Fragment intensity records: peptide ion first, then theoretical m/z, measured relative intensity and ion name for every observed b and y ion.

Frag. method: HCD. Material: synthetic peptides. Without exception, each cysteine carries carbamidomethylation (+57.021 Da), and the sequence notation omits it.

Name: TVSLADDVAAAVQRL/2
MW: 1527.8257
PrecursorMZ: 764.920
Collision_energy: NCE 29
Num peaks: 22
201.1234 65 b2
288.1554 35 b3
288.2030 10 y2
401.2395 8 b4
416.2616 24 y3
472.2766 8 b5
515.3300 30 y4
586.3671 40 y5
621.3461 1 y12++
657.4042 54 y6
664.8621 3 y13++
702.3304 8 b7
728.4413 100 y7
801.3989 3 b8
827.5098 30 y8
872.4360 2 b9
942.5367 33 y9
1014.5102 2 b11
1057.5636 78 y10
1128.6007 83 y11
1241.6848 19 y12
1328.7168 65 y13

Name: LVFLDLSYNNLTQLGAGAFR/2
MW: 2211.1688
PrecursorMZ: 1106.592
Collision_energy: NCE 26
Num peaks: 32
175.1190 12 y1
213.1598 41 b2
322.1874 19 y2
360.2282 56 b3
393.2245 9 y3
450.2459 40 y4
473.3122 10 b4
521.2831 19 y5
578.3045 100 y6
588.3392 44 b5
691.3886 56 y7
701.4232 15 b6
788.4553 9 b7
819.4471 42 y8
920.4948 73 y9
926.9813 2 y17++
951.5186 3 b8
1000.5154 3 y18++
1033.5789 29 y10
1065.5615 4 b9
1147.6218 39 y11
1179.6045 6 b10
1261.6648 75 y12
1292.6885 11 b11
1393.7362 2 b12
1424.7281 64 y13
1511.7601 95 y14
1521.7948 2 b13
1624.8442 30 y15
1634.8788 3 b14
1739.8711 36 y16
1852.9552 7 y17

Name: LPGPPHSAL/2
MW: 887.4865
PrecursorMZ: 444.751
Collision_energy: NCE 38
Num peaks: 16
132.1019 26 y1
203.1390 12 y2
211.1441 15 b2
268.1656 2 b3
290.1711 5 y3
300.1686 7 b6++
311.1714 11 y6++
379.2032 12 b8++
388.2085 43 y8++
427.2299 28 y4
524.2827 45 y5
599.3300 3 b6
621.3355 100 y6
678.3569 70 y7
757.3992 4 b8
775.4097 16 y8

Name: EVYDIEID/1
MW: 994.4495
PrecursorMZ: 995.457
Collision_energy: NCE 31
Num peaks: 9
134.0448 7 y1
229.1183 74 b2
247.1288 15 y2
376.1714 3 y3
392.1816 44 b3
507.2086 100 b4
620.2926 31 b5
749.3352 24 b6
862.4193 3 b7

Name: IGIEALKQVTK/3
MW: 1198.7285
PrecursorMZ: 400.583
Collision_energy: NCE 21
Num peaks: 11
147.1128 2 y1
171.1128 4 b2
248.1605 1 y2
394.2554 3 y7++
458.7767 6 y8++
475.2875 1 y4
515.3188 13 y9++
543.8295 100 y10++
603.3824 1 y5
787.5036 1 y7
916.5462 1 y8

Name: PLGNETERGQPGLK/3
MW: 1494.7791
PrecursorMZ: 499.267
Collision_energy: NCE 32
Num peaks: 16
147.1128 12 y1
211.1441 9 b2
260.1969 5 y2
268.1656 5 b3
317.2183 1 y3
414.2711 19 y4
493.2749 4 y9++
541.7649 7 b10++
557.7962 3 y10++
599.3511 2 y6
614.8177 6 y11++
618.8020 7 b12++
643.3284 100 y12++
699.8704 73 y13++
755.4523 1 y7
1082.5225 2 b10

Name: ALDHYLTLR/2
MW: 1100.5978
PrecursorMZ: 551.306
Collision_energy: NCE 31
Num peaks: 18
175.1190 24 y1
185.1284 16 b2
288.2030 5 y2
300.1554 6 b3
389.2507 21 y3
401.7321 87 y6++
437.2143 20 b4
459.2456 74 y7++
502.3347 56 y4
515.7877 29 y8++
600.2776 14 b5
665.3981 100 y5
713.3617 6 b6
802.4570 34 y6
814.4094 4 b7
917.4839 49 y7
927.4935 2 b8
1030.5680 1 y8